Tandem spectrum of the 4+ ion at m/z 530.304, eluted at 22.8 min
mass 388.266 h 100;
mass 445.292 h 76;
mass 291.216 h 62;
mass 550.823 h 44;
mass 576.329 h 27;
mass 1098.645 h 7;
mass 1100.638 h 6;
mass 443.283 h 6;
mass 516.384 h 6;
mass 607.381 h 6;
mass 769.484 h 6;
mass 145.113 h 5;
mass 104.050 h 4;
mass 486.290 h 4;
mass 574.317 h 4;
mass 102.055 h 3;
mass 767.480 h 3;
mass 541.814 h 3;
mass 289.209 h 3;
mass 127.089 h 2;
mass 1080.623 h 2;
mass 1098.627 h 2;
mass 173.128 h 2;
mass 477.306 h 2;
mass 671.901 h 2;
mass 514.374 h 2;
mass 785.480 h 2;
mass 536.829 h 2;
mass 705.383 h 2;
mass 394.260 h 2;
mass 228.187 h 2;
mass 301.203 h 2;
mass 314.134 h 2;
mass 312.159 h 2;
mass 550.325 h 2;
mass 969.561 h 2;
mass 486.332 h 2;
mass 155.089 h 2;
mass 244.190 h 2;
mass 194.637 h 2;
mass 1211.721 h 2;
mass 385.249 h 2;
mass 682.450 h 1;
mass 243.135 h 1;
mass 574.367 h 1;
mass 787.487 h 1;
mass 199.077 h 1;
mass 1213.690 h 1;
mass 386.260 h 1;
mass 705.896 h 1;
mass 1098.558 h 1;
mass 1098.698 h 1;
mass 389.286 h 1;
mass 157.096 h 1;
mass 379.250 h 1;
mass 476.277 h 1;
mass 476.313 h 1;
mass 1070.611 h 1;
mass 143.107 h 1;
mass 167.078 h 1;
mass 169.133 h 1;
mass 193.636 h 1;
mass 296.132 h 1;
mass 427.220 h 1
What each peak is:
291.216	y_1 +K(itraq4)
388.266	y_2 +P
194.637	y_2++
445.292	y_3 +G
576.329	y_4 +M
574.317	y_9++
516.384	b_2 +(itraq4)-VK(itraq4)
787.487	b_5 +PSS
394.260	b_5++
486.290	b_7++ +PS
1100.638	b_8 +E
550.823	b_8++
1213.690	b_9 +L
607.381	b_9++
671.901	b_10++ +E
682.450	b_4-H2O
769.484	b_5-H2O
385.249	b_5-H2O++
477.306	b_7-H2O++
541.814	b_8-H2O++
243.135	EL internal
314.134	PSE internal
427.220	PSEL internal
102.055	imm E
104.050	imm M
145.113	intact tag
Match: (itraq4)-VK(itraq4)PSSPSELESLMGPK(itraq4), probability 99%
Share of listed intensity explained: 84%; Bond coverage: 10 of 15; From protein: Glycine cleavage system H protein (COLO4_17077, A0A1R3JEA1); Location: 137-152; Neutral mass: 2117.187 Da; Order not shown by the fragments: V1-K2, P3-S5, P6-S7, S11-L12

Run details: The specimen is from Corchorus olitorius. Experimental condition: run type: fraction series; material: seedling extracellular matrix; extract: CaCl2-extracted cell wall proteins; itraq mix: uninfected control (114), Macrophomina phaseolina infected 24 h (115), 48 h (116), 96 h (117); fraction: SCX fraction 7. The proteins had been digested by trypsin. Recorded on TripleTOF 6600.